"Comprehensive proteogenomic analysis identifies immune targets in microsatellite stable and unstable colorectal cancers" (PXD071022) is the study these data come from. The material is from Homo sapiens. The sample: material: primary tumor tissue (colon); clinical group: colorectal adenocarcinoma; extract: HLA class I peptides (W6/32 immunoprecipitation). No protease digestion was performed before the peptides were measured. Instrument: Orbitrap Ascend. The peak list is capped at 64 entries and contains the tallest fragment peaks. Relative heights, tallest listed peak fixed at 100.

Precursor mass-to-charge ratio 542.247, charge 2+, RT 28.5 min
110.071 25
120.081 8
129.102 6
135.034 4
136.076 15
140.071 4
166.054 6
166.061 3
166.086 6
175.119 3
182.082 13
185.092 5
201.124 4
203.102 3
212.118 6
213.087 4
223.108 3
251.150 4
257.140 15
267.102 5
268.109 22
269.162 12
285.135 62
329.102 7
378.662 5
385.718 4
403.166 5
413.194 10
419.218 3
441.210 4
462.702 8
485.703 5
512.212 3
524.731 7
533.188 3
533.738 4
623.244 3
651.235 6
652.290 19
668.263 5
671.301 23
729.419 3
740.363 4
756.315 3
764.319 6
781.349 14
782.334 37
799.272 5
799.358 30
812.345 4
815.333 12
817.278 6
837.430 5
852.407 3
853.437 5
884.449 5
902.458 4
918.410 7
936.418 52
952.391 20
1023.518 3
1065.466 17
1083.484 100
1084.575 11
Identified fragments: immonium H at 110.071, immonium F at 120.081, y2-H2O at 251.150, a2 at 257.140, y2 at 269.162, b2 at 285.135, b3 at 413.194, y4 at 441.210, precursor-NH3^2 at 533.738, y6 at 671.301, y7-H2O at 781.349, y7-NH3 at 782.334, y7 at 799.358, b7 at 815.333, y8-H2O at 918.410, y8 at 936.418, b8 at 952.391, precursor at 1083.484
Possible identities:
  FHQTEGDHL (firm)
Mods: none | Explained intensity: 61% | Bond coverage: 6 of 8 | Protein: ATP-dependent RNA helicase DHX8 (DHX8, Q14562) | Organism: Homo sapiens | Order taken from the database: T4-E5, G6-D7